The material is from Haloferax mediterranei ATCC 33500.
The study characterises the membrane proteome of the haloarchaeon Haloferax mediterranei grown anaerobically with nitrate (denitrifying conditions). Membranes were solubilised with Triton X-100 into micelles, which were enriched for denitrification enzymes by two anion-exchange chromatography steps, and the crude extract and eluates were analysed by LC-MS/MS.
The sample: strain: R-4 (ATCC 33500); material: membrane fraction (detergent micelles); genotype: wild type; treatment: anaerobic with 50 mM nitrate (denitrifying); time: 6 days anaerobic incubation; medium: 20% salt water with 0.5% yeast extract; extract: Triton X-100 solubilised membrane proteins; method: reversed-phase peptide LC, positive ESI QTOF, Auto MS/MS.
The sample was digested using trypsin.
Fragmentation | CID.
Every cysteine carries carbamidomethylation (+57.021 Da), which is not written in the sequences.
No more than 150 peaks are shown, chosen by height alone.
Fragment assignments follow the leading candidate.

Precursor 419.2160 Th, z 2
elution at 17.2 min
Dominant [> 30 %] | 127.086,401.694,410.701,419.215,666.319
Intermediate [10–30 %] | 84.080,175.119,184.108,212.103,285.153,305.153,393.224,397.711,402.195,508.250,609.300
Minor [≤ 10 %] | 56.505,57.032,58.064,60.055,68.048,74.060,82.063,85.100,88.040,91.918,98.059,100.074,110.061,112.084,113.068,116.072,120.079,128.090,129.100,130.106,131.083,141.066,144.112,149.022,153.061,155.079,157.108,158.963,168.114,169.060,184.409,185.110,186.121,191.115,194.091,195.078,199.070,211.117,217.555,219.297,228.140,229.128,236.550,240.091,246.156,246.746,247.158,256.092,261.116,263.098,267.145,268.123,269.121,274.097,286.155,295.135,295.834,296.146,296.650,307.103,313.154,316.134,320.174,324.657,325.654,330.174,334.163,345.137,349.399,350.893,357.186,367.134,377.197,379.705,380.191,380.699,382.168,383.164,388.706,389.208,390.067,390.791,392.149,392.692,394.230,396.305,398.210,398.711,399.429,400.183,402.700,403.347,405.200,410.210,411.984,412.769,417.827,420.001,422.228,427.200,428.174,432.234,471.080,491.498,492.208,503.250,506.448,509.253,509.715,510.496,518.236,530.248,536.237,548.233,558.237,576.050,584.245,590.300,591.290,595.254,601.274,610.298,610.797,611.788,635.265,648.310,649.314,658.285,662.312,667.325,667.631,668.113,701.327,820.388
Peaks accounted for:
m/z 74.060: T immonium
m/z 88.040: D immonium
m/z 120.079: F immonium
m/z 144.112: a(1)
m/z 157.108: y(1)-H2O
m/z 175.119: y(1)
m/z 211.117: b(2)-H2O
m/z 212.103: b(2)-NH3
m/z 229.128: b(2)
m/z 246.156: y(2)
m/z 247.158: y(2) isotope
m/z 296.146: y(5)-H2O^2+
m/z 296.650: y(5)-H2O^2+ isotope
m/z 305.153: y(5)^2+
m/z 313.154: b(3)-NH3
m/z 324.657: y(6)-H2O^2+
m/z 330.174: b(3)
m/z 393.224: y(3)
m/z 394.230: y(3) isotope
m/z 410.210: p-H2O^2+
m/z 410.701: p-NH3^2+
m/z 419.215: p^2+
m/z 428.174: b(4)-NH3
m/z 508.250: y(4)
m/z 509.253: y(4) isotope
m/z 591.290: y(5)-H2O
m/z 609.300: y(5)
m/z 610.298: y(5) isotope
m/z 648.310: y(6)-H2O
m/z 649.314: y(6)-H2O isotope
m/z 666.319: y(6)
m/z 667.325: y(6) isotope
Best match: K[+43.0058]GTDFAR
Estimated confidence: 0.75
Next best: [+43.0058]-KGTDFAR (confidence 0.15)
From protein: PHA granule-associated protein PhaP (phaP, I3R9Z2); Residues: 53-59; Taxon: Haloferax mediterranei; Neutral mass: 836.417 Da